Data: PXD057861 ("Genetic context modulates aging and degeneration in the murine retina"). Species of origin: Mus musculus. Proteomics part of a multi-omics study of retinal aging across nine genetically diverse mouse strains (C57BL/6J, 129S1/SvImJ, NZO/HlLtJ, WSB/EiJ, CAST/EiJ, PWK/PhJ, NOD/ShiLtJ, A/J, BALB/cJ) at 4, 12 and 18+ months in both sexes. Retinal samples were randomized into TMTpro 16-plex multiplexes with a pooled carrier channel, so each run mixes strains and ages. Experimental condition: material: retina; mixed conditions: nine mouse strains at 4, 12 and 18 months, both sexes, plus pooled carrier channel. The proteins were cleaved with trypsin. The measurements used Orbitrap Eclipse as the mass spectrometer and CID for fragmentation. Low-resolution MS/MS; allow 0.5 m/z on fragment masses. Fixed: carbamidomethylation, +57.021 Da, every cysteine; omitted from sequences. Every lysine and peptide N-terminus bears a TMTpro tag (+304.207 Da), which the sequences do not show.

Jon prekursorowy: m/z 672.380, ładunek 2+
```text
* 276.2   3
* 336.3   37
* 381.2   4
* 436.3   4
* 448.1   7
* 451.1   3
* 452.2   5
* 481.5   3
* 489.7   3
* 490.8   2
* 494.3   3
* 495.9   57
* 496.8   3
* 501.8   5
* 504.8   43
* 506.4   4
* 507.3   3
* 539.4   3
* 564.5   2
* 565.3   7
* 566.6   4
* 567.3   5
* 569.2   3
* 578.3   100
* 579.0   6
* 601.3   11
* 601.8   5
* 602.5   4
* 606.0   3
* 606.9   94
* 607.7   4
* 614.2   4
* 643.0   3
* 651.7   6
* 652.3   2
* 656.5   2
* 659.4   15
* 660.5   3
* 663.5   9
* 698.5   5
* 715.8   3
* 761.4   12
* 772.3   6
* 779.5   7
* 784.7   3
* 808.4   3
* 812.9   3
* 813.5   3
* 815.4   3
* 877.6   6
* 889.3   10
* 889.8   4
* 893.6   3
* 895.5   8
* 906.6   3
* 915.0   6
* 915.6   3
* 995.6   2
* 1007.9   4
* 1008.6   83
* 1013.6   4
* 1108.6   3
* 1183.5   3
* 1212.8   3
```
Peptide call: FIQDSIFGL 99%
Chemical formula: C58[13C]7H99N11[15N]2O17
Matched intensity: 26%
Bonds covered: 6 of 8
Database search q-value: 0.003
Protein's organism: Mus musculus
Observed mass: 1342.745 Da
Residues whose order the peaks leave open: Q3-D4, F7-G8
Annotated peaks: 336.3 is y3; 779.5 is y7; 452.2 is b1; 565.3 is b2; 808.4 is b4; 895.5 is b5; 1008.6 is b6; 1212.8 is b8; 761.4 is y7-H2O; 877.6 is b5-H2O; 663.5 is precursor-H2O 2+